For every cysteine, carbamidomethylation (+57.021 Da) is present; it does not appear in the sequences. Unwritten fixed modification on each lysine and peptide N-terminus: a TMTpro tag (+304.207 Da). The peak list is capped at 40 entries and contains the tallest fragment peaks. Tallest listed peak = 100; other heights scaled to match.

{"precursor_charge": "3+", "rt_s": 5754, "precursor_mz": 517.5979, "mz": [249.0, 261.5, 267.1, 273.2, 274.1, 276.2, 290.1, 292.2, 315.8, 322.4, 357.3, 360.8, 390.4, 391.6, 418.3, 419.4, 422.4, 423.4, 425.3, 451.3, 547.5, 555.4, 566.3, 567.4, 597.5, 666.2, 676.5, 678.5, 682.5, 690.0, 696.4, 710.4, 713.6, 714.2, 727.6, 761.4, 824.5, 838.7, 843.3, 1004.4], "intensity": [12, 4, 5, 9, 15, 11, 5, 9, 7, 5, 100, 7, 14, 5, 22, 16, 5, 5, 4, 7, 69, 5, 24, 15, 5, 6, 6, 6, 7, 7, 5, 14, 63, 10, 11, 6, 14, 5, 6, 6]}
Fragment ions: 273.2 [y2-NH3], 290.1 [y2], 357.3 [y5^2], 390.4 [a1], 418.3 [b1], 547.5 [b2], 566.3 [y4], 682.5 [a3], 696.4 [y5-NH3], 710.4 [b3], 713.6 [y5], 824.5 [y6-NH3], 838.7 [b4], 1004.4 [y7]
Assignment: IEYQFFEDR
Certainty: almost certain, 99%
Modified residues: only the fixed ones | Molecular formula: C66[13C]7H104N14[15N]2O21 | Calculated mass: 1549.7737 Da | Intensity explained: 64% | Taxon: Homo sapiens | Neutral mass: 1549.772 Da | Order taken from the database: F6-E7, D8-R9

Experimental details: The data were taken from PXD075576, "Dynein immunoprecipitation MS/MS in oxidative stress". The sample was obtained from Homo sapiens. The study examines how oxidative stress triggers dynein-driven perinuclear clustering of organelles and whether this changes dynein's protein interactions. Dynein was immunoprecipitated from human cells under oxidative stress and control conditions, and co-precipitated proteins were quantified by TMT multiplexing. Digest: trypsin. The measurements used Orbitrap Eclipse as the mass spectrometer and HCD for fragmentation. MS2 resolution: low (0.5 m/z tolerance).